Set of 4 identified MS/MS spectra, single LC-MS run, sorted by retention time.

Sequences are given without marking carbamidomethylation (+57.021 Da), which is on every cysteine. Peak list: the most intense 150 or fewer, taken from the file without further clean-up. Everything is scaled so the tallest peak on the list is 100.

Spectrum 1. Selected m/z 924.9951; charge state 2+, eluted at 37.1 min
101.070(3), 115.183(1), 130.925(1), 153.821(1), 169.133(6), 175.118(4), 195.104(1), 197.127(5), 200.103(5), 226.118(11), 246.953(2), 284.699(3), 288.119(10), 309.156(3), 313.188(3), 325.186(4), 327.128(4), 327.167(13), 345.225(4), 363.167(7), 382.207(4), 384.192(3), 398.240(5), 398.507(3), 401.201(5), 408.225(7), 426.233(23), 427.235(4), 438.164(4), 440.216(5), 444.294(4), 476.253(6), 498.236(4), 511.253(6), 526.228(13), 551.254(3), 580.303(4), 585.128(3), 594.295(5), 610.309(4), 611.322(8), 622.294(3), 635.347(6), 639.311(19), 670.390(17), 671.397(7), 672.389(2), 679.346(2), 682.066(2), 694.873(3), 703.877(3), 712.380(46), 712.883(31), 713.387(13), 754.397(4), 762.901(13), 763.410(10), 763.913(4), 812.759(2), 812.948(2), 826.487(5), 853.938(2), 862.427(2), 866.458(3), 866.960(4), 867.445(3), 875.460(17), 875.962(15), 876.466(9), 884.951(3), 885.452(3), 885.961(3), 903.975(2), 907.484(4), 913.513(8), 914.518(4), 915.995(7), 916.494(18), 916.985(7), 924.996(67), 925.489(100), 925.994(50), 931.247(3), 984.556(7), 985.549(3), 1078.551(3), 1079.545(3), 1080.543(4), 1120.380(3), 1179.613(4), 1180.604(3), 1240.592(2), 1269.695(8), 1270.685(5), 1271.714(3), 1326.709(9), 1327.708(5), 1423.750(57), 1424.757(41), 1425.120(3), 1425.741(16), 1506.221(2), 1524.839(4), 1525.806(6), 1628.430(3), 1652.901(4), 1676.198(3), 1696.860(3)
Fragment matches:
immonium Q: 101.070
a_2: 169.133
y_1: 175.118
b_2: 197.127
int(PQ): 226.118
int(PQT-H2O): 309.156
b_3: 325.186
int(PQT): 327.167
y_3: 345.225
int(QTPG): 384.192
a_4: 398.240
b_4-H2O: 408.225
b_4: 426.233
b_4 M+1: 427.235
int(PGPST): 440.216
y_4: 444.294
int(PGPSTA): 511.253
b_6: 580.303
y_13^2: 635.347
y_6: 670.390
y_6 M+1: 671.397
y_15-NH3^2: 703.877
y_15^2: 712.380
y_15^2 M+1: 712.883
y_15^2 M+2: 713.387
y_16-NH3^2: 754.397
y_16^2: 762.901
y_8: 826.487
y_18-H2O^2: 866.458
y_18-NH3^2: 866.960
y_18^2: 875.460
y_18^2 M+1: 875.962
y_18^2 M+2: 876.466
y_9: 913.513
y_9 M+1: 914.518
p-H2O^2: 915.995
p-NH3^2: 916.494
p^2: 924.996
p^2 M+1: 925.489
p^2 M+2: 925.994
y_10: 984.556
b_12: 1080.543
b_13: 1179.613
y_13: 1269.695
y_14: 1326.709
y_14 M+1: 1327.708
y_15: 1423.750
y_15 M+1: 1424.757
Candidate peptides: {"VPQTPGPSTASGVPEVGLR": 0.99}
Share of listed intensity explained: 73% | Bond coverage: 14 of 18 | Precursor neutral mass: 1847.976 Da | Order not fixed by the main ion series: P7-T9, P14-E15, G17-L18

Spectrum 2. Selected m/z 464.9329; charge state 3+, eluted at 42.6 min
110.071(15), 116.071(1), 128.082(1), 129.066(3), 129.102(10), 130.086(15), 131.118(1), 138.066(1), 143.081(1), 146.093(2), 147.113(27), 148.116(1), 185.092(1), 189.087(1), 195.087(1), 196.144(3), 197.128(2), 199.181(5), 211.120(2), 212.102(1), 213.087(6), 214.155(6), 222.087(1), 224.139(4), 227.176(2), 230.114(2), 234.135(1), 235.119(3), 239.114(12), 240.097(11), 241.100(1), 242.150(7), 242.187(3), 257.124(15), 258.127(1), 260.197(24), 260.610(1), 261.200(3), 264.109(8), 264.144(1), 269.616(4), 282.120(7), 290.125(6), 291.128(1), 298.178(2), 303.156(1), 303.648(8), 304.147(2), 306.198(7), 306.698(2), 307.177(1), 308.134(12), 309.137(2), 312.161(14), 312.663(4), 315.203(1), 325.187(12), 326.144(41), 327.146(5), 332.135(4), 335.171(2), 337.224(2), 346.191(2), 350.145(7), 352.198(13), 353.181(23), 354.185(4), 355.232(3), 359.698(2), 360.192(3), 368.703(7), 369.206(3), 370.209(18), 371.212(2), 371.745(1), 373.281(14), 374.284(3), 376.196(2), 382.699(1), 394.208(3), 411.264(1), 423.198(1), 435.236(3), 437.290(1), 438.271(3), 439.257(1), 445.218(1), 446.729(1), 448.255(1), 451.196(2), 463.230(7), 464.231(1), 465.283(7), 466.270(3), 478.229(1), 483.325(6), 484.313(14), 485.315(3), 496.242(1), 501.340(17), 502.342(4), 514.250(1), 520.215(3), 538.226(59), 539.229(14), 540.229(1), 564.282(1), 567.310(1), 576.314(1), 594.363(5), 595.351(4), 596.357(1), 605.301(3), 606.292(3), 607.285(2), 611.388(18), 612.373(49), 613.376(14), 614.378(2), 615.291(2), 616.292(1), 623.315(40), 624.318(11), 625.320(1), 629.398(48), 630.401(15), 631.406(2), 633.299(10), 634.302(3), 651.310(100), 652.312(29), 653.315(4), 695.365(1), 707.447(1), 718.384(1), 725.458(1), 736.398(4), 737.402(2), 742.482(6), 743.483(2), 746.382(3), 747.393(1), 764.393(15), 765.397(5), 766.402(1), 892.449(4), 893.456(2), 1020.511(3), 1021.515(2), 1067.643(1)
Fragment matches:
immonium H: 110.071
y_1-H2O: 129.102
y_1-NH3: 130.086
y_1: 147.113
y_1 M+1: 148.116
int(PD-CO): 185.092
b_2: 189.087
int(LI-CO): 199.181
int(TH-CO): 211.120
b_4^2: 212.102
int(PD): 213.087
int(IQ-CO): 214.155
int(LI): 227.176
int(HP): 235.119
int(TH): 239.114
int(IQ): 242.150
y_2-H2O: 242.187
int(QQ): 257.124
int(QQ) M+1: 258.127
y_2: 260.197
b_5-H2O^2: 260.610
y_2 M+1: 261.200
b_5^2: 269.616
b_3-H2O: 308.134
b_3-H2O M+1: 309.137
y_5^2: 315.203
b_3: 326.144
b_3 M+1: 327.146
int(HPD): 350.145
int(LIQ): 355.232
int(IQQ): 370.209
int(IQQ) M+1: 371.212
y_6^2: 371.745
y_3: 373.281
y_3 M+1: 374.284
b_7^2: 382.699
b_4: 423.198
int(PDLI): 439.257
b_8^2: 446.729
int(THPD): 451.196
int(HPDL): 463.230
int(HPDL) M+1: 464.231
y_4-H2O: 483.325
y_4-NH3: 484.313
y_4-NH3 M+1: 485.315
y_4: 501.340
y_4 M+1: 502.342
b_5-H2O: 520.215
b_5: 538.226
b_5 M+1: 539.229
b_5 M+2: 540.229
int(PDLIQ): 567.310
y_5-NH3: 612.373
y_5-NH3 M+1: 613.376
y_5-NH3 M+2: 614.378
a_6: 623.315
a_6 M+1: 624.318
a_6 M+2: 625.320
y_5: 629.398
y_5 M+1: 630.401
y_5 M+2: 631.406
b_6-H2O: 633.299
b_6-H2O M+1: 634.302
b_6: 651.310
b_6 M+1: 652.312
b_6 M+2: 653.315
y_6-NH3: 725.458
a_7: 736.398
a_7 M+1: 737.402
y_6: 742.482
y_6 M+1: 743.483
b_7-H2O: 746.382
b_7-H2O M+1: 747.393
b_7: 764.393
b_7 M+1: 765.397
b_7 M+2: 766.402
b_8: 892.449
b_8 M+1: 893.456
b_9: 1020.511
b_9 M+1: 1021.515
y_9: 1067.643
Candidate peptides: {"STHPDLIQQIIK": 0.99}
Share of listed intensity explained: 76% | Bond coverage: 10 of 11 | Precursor neutral mass: 1391.777 Da | Order not fixed by the main ion series: S1-T2

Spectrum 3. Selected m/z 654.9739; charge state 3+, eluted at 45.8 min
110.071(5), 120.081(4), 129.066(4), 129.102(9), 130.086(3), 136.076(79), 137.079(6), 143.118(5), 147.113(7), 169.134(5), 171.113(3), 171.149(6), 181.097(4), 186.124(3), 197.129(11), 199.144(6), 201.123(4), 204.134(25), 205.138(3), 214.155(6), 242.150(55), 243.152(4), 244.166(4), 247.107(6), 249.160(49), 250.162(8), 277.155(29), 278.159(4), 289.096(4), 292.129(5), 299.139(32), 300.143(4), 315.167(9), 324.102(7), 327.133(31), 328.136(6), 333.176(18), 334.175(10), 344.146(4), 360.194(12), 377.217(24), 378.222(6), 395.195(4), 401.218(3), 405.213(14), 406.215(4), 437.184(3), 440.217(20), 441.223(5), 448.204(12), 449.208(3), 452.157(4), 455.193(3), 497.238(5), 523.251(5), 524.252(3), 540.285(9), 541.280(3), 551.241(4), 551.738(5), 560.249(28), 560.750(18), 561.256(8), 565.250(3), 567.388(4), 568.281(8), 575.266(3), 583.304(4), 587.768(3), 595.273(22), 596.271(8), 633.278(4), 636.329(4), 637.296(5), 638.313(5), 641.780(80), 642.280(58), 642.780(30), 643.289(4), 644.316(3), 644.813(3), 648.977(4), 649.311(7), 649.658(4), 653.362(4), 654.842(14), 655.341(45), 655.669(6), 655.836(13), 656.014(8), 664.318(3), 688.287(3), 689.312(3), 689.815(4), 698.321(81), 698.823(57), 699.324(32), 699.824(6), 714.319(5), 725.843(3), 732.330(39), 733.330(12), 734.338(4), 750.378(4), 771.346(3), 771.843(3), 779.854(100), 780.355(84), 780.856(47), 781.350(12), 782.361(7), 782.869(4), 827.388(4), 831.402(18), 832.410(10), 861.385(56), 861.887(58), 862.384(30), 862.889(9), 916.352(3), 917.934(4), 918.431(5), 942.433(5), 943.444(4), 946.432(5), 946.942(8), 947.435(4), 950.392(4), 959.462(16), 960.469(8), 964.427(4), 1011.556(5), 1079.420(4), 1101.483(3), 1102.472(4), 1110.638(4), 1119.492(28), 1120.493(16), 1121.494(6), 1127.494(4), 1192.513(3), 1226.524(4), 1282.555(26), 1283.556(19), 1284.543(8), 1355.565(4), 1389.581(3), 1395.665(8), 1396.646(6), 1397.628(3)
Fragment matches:
immonium H: 110.071
immonium F: 120.081
b_2: 129.066
y_1-H2O: 129.102
y_1-NH3: 130.086
immonium Y: 136.076
immonium Y M+1: 137.079
int(GL-CO): 143.118
y_1: 147.113
int(GL): 171.113
y_2-H2O: 186.124
y_2: 204.134
y_2 M+1: 205.138
a_3: 214.155
b_3: 242.150
b_3 M+1: 243.152
int(LY-CO): 249.160
int(LY-CO) M+1: 250.162
int(LY): 277.155
int(LY) M+1: 278.159
int(CQ): 289.096
int(YY-CO): 299.139
int(YY-CO) M+1: 300.143
y_3-H2O: 315.167
int(YC): 324.102
int(YY): 327.133
int(YY) M+1: 328.136
y_3: 333.176
int(GLY): 334.175
a_4: 377.217
a_4 M+1: 378.222
b_4: 405.213
b_4 M+1: 406.215
int(LYC): 437.184
int(LYY): 440.217
int(LYY) M+1: 441.223
y_4: 448.204
y_4 M+1: 449.208
int(YCQ): 452.157
int(GLYY): 497.238
a_5: 540.285
y_9-H2O^2: 551.241
y_9-NH3^2: 551.738
y_9^2: 560.249
y_9^2 M+1: 560.750
y_9^2 M+2: 561.256
b_5: 568.281
y_5: 595.273
y_5 M+1: 596.271
y_10^2: 641.780
y_10^2 M+1: 642.280
y_10^2 M+2: 642.780
p-H2O^3: 648.977
p-H2O^3 M+1: 649.311
y_11-H2O^2: 689.312
y_11-NH3^2: 689.815
y_11^2: 698.321
y_11^2 M+1: 698.823
y_11^2 M+2: 699.324
y_11^2 M+3: 699.824
y_6-H2O: 714.319
y_6: 732.330
y_6 M+1: 733.330
y_6 M+2: 734.338
y_12-NH3^2: 771.346
y_12-NH3^2 M+1: 771.843
y_12^2: 779.854
y_12^2 M+1: 780.355
y_12^2 M+2: 780.856
y_7: 831.402
y_7 M+1: 832.410
y_13^2: 861.385
y_13^2 M+1: 861.887
y_13^2 M+2: 862.384
y_13^2 M+3: 862.889
y_14^2: 917.934
y_14^2 M+1: 918.431
y_8-NH3: 942.433
y_8-NH3 M+1: 943.444
y_15^2: 946.432
y_15^2 M+1: 946.942
y_15^2 M+2: 947.435
y_8: 959.462
y_8 M+1: 960.469
y_9-H2O: 1101.483
y_9-NH3: 1102.472
y_9: 1119.492
y_9 M+1: 1120.493
y_9 M+2: 1121.494
y_10: 1282.555
y_10 M+1: 1283.556
Candidate peptides: {"AGLYYLYCQVHFDEGK": 0.99}
Share of listed intensity explained: 83% | Bond coverage: 15 of 15 | Precursor neutral mass: 1961.900 Da | Order not fixed by the main ion series: none

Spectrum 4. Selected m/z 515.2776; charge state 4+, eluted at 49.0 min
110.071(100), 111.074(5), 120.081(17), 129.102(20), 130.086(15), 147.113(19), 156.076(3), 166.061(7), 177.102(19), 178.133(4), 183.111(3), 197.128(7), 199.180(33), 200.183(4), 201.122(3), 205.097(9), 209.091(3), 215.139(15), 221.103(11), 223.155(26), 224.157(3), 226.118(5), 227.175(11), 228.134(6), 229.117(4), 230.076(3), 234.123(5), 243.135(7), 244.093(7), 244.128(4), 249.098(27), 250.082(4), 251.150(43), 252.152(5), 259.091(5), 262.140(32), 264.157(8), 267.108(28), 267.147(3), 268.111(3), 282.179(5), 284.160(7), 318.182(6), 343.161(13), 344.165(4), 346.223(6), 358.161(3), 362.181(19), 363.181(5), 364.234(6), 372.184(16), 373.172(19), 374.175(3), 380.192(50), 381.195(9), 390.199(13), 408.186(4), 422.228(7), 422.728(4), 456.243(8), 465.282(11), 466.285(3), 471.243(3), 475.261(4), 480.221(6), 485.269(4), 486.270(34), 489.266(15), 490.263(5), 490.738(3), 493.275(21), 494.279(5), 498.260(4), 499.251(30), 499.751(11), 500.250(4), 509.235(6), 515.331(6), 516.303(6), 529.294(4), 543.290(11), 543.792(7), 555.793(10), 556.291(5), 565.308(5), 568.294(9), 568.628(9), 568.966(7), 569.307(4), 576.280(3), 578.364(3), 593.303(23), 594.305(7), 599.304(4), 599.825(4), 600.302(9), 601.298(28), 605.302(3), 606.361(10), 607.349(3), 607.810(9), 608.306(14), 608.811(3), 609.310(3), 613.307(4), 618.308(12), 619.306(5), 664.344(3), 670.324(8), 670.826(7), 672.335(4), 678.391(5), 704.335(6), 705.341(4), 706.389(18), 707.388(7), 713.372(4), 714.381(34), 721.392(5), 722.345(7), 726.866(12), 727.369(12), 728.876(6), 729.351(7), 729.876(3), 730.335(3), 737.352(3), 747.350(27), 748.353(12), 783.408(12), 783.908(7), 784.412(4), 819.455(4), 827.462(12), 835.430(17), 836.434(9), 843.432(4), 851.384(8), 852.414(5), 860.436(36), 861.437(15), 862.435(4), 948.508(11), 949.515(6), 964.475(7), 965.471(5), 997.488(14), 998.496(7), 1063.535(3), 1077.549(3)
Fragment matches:
immonium H: 110.071
immonium H M+1: 111.074
y_1-H2O: 129.102
y_1-NH3: 130.086
y_1: 147.113
a_2: 199.180
a_2 M+1: 200.183
int(DL-CO): 201.122
int(LE-CO): 215.139
int(HL-CO): 223.155
int(HL-CO) M+1: 224.157
b_2: 227.175
int(LN): 228.134
int(DL): 229.117
int(ND): 230.076
int(LE): 243.135
int(QD): 244.093
y_2-H2O: 244.128
int(EH-H2O): 249.098
int(HL): 251.150
int(HL) M+1: 252.152
int(EE): 259.091
y_2: 262.140
int(EH): 267.108
int(EH) M+1: 268.111
int(LND): 343.161
int(LND) M+1: 344.165
int(EEV): 358.161
int(LEH-H2O): 362.181
int(LEH-H2O) M+1: 363.181
int(HLL): 364.234
y_3-H2O: 372.184
y_3-NH3: 373.172
y_3-NH3 M+1: 374.175
int(LEH): 380.192
int(LEH) M+1: 381.195
y_3: 390.199
int(LLND): 456.243
a_4: 465.282
a_4 M+1: 466.285
int(LEEV): 471.243
b_4-H2O: 475.261
int(NDLH): 480.221
y_4: 489.266
y_8-NH3^2: 490.738
b_4: 493.275
b_4 M+1: 494.279
y_8^2: 499.251
y_8^2 M+1: 499.751
y_8^2 M+2: 500.250
int(HLEE): 509.235
y_9^2: 555.793
y_9^2 M+1: 556.291
y_14^3: 568.294
y_14^3 M+1: 568.628
y_14^3 M+2: 568.966
a_5: 578.364
b_10^2: 599.825
y_5-H2O: 600.302
b_5: 606.361
y_10^2: 613.307
y_5: 618.308
y_5 M+1: 619.306
y_11^2: 670.324
y_11^2 M+1: 670.826
y_12^2: 726.866
y_12^2 M+1: 727.369
y_6-H2O: 729.351
y_6-NH3: 730.335
y_6: 747.350
y_6 M+1: 748.353
y_13^2: 783.408
y_13^2 M+1: 783.908
y_13^2 M+2: 784.412
y_14-NH3^2: 843.432
y_7: 860.436
y_7 M+1: 861.437
y_7 M+2: 862.435
b_8: 948.508
b_8 M+1: 949.515
y_16-NH3^2: 964.475
y_8: 997.488
y_8 M+1: 998.496
Candidate peptides: {"ILEHLLNDLHLEEVQDK": 0.99}
Share of listed intensity explained: 67% | Bond coverage: 15 of 16 | Precursor neutral mass: 2057.081 Da | Order not fixed by the main ion series: none

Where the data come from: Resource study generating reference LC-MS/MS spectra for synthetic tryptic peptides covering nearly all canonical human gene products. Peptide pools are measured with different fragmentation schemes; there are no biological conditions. Sample details: run type: standard. Fragmentation: HCD. Material: synthetic peptides.